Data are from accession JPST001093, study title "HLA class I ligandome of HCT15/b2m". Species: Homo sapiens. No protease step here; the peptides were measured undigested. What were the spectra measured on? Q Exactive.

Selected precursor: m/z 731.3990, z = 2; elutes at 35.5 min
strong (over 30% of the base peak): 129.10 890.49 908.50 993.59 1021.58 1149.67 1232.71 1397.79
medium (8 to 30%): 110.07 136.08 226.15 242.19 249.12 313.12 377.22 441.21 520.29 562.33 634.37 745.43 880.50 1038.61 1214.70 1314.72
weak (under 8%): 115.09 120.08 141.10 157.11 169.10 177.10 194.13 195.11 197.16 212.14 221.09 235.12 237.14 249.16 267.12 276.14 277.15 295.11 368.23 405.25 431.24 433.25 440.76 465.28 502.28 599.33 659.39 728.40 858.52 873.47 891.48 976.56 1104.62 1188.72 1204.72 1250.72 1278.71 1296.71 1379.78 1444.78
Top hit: RYLSPKYIKM[Oxidation]F
ID confidence: 0.99
Chemical formula: C70H108N16O16S; Theoretical neutral mass: 1460.7850 Da; Matched intensity: 55%; Backbone bonds with an ion: 7 of 10; From protein: Eukaryotic initiation factor 4A-I (EIF4A1, P60842)
Assigned peaks: 120.08 [imm(F)], 136.08 [imm(Y)], 249.12 [y2-CH4SO], 295.11 [y2-H2O], 313.12 [y2], 377.22 [y3-CH4SO], 405.25 [a3], 433.25 [b3], 441.21 [y3], 502.28 [b4-H2O], 520.29 [b4], 599.33 [b5-H2O], 728.40 [b6-NH3], 745.43 [b6], 880.50 [a7], 890.49 [b7-H2O], 891.48 [b7-NH3], 908.50 [b7], 993.59 [a8], 1021.58 [b8], 1149.67 [b9], 1232.71 [b10-CH4SO], 1278.71 [b10-H2O], 1296.71 [b10]